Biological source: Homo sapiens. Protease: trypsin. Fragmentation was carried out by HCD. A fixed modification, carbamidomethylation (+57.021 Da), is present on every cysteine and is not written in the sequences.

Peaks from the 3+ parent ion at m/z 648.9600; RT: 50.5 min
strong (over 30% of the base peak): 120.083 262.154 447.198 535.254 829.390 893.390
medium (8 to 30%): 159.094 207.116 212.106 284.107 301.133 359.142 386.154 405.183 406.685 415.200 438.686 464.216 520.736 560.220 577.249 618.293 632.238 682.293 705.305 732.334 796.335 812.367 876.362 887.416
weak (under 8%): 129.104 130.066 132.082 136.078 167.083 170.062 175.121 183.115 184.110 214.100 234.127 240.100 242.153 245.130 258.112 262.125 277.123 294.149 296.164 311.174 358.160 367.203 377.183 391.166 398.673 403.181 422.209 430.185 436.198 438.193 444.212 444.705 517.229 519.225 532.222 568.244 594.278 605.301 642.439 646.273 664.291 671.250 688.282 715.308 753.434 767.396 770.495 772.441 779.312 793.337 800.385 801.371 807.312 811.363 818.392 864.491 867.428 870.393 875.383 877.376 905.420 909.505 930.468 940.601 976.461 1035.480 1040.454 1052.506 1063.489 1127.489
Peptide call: WNFEQISFPNM(ox)ASDSR (high, 99%)
Modifications: oxidation on M11
Error: +5.6 ppm
Share of listed intensity explained: 81%
Protein match: tRNA-splicing endonuclease subunit Sen54 (TSEN54, Q7Z6J9)
Measured neutral mass: 1943.858 Da
Order not shown by the fragments: W1-N2, F3-E4
Interpreted peaks: 175.12 y1, 262.15 y2, 377.18 y3, 464.22 y4, 535.25 y5, 682.29 y6, 796.34 y7, 398.67 y7²⁺, 893.39 y8, 447.20 y8²⁺, 1040.45 y9, 520.74 y9²⁺, 1127.49 y10, 301.13 b2, 577.25 b4, 705.31 b5, 818.39 b6, 905.42 b7, 1052.51 b8, 245.13 y2-NH3, 618.29 y6-CH4SO, 732.33 y7-CH4SO, 779.31 y7-NH3, 829.39 y8-CH4SO, 875.38 y8-H2O, 876.36 y8-NH3, 415.20 y8-CH4SO²⁺, 438.19 y8-H2O²⁺, 438.69 y8-NH3²⁺, 976.46 y9-CH4SO, 1063.49 y10-CH4SO, 284.11 b2-NH3, 560.22 b4-NH3, 688.28 b5-NH3, 800.39 b6-H2O, 801.37 b6-NH3, 887.42 b7-H2O, 1035.48 b8-NH3, 184.11 int(PN-CO), 212.11 int(PN), 240.10 int(EQ-H2O), 242.15 int(QI), 258.11 int(EQ), 277.12 int(FE), 359.14 int(PNM(ox)), 391.17 int(NFE), 405.18 int(FEQ), 519.23 int(NFEQ), 632.24 int(PNM(ox)ASD), 120.08 immonium F, 159.09 immonium W